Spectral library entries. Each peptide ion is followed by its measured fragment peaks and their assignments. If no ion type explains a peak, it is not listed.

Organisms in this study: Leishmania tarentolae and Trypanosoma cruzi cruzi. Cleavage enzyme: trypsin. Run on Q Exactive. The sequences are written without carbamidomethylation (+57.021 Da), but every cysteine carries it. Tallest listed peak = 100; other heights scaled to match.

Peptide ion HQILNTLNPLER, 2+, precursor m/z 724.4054
110.071 96 immonium H
175.118 16 y1
214.153 7 internal-QI-CO
242.150 7 internal-QI
248.113 10 b2-H2O
249.098 32 b2-NH3
266.124 100 b2
361.198 27 b3-H2O
379.208 31 b3
492.293 9 b4
497.267 8 y4-NH3
514.296 23 y4
628.336 18 y5
647.370 9 y11-NH3^2
715.398 6 precursor-H2O^2
715.893 9 precursor-NH3^2
741.418 11 y6
842.462 14 y7
934.511 9 b8
956.513 38 y8
1052.568 9 y9-NH3
1069.598 72 y9
1182.682 98 y10
1310.753 33 y11
Match confidence: 0.99